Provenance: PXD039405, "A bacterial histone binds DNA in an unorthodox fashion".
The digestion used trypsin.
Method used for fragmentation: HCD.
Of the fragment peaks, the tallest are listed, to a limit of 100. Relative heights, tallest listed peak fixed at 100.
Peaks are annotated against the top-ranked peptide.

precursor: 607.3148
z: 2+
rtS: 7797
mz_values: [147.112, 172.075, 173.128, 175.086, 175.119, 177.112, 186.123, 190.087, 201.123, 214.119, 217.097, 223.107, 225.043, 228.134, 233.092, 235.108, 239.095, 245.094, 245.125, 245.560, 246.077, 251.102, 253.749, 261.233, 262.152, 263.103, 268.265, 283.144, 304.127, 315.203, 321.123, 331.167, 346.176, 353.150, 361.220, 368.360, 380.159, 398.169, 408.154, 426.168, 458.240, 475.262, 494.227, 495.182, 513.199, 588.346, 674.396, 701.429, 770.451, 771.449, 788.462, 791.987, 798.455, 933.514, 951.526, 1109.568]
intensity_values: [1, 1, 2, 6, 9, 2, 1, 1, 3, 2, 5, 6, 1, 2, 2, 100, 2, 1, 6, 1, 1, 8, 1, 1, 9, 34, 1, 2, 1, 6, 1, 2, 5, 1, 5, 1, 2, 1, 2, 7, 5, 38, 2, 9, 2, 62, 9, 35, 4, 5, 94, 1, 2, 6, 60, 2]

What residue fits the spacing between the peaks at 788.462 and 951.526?
Here the gap is 163.064, a match for tyrosine (Y) with its residue mass of 163.063.

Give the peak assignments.
| m/z | ion |
|---|---|
| 175.119 | y1 +R |
| 262.152 | y2 +S |
| 361.220 | y3 +V |
| 475.262 | y4 +N |
| 588.346 | y5 +L |
| 701.429 | y6 +L |
| 788.462 | y7 +S |
| 951.526 | y8 +Y |
| 263.103 | b2 +DF |
| 426.168 | b3 +Y |
| 513.199 | b4 +S |
| 245.125 | y2-NH3 |
| 458.240 | y4-NH3 |
| 770.451 | y7-H2O |
| 933.514 | y8-H2O |
| 245.094 | b2-H2O |
| 408.154 | b3-H2O |
| 495.182 | b4-H2O |
| 235.108 | a2 |
| 398.169 | a3 |
| 173.128 | internal SL-CO |
| 186.123 | internal NV-CO |
| 201.123 | internal SL |
| 214.119 | internal NV |
| 223.107 | internal YS-CO |
| 228.134 | internal LN |
| 233.092 | internal YS-H2O |
| 251.102 | internal YS |

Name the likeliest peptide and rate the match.
  DFYSLLNVSR 0.99

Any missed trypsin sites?
The peptide contains none.

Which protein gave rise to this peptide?
Chaperone protein DnaJ (dnaJ, A0A1Z3N3T7, Bdellovibrio bacteriovorus), residues 5 to 14.